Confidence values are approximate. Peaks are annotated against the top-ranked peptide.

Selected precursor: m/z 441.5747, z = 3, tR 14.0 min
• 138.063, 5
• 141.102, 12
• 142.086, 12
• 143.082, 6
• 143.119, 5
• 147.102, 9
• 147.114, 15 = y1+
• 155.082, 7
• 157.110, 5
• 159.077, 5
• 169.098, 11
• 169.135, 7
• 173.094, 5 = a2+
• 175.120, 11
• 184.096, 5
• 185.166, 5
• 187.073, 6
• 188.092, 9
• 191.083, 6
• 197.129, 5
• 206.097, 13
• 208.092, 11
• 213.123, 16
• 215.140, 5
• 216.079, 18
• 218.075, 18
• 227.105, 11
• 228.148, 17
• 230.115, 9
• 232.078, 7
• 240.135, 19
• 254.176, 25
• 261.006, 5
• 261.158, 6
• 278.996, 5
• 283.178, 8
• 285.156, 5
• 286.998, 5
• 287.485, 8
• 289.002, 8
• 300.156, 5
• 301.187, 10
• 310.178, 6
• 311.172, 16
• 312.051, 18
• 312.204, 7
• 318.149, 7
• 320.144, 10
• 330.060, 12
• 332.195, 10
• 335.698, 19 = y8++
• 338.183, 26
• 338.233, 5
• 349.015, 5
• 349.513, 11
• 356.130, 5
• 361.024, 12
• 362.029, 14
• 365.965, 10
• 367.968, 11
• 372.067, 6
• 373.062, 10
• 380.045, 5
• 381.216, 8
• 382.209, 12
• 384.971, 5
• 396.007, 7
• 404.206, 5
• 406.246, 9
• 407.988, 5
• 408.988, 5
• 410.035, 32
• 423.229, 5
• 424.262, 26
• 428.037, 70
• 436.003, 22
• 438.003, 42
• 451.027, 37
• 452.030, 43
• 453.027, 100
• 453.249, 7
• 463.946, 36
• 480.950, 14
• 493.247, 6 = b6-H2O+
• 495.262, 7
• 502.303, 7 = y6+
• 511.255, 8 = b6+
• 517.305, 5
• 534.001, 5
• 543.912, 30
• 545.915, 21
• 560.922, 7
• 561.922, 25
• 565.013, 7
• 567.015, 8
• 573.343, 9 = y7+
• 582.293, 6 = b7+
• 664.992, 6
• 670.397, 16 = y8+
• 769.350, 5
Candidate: EAAPAAAAPAAAAAAK
Probability: 0.90
PTMs: none
Calculated monoisotopic mass: 1321.6990 Da
Explained intensity: 7%
Bond coverage: 6 of 15
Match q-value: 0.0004
Measured neutral mass: 1321.702 Da

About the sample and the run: Protease for the digest: trypsin. Precursors were fragmented using HCD; instrument: Orbitrap Exploris 240.